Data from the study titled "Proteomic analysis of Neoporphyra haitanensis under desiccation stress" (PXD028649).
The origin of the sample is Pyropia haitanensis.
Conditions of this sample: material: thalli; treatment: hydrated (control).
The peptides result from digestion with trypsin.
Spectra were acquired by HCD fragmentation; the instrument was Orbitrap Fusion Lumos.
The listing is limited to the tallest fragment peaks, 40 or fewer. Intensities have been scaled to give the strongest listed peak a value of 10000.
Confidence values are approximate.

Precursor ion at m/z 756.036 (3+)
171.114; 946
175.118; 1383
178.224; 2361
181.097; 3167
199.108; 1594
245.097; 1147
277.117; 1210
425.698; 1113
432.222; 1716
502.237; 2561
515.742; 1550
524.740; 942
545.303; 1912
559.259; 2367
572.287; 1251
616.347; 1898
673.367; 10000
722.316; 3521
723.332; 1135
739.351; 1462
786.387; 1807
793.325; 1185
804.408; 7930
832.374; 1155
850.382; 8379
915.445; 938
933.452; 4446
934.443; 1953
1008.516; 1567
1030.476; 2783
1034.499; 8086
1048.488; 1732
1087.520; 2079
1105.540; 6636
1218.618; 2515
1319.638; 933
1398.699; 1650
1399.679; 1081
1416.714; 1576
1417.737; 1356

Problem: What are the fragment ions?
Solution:
- 673.37: y6
- 850.38: b8
- 1034.50: y9
- 804.41: y7
- 1105.54: y10
- 933.45: y8
- 722.32: b7
- 181.10: b2-CH4SO
- 1030.48: b10-H2O
- 502.24: b5
- 1218.62: y11
- 559.26: b6
- 1087.52: y10-H2O
- 545.30: y4
- 616.35: y5
- 786.39: y7-H2O
- 1048.49: b10
- 432.22: y3
- 1398.70: y13-H2O
- 199.11: internal PT
- 1416.71: y13
- 175.12: y1
- 832.37: b8-H2O
- 245.10: b2
- 1399.68: y13-NH3
- 171.11: internal AV
- 915.45: y8-H2O

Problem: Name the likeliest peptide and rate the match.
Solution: M[Oxidation]PSAVGYQPTLATEMGALQER - high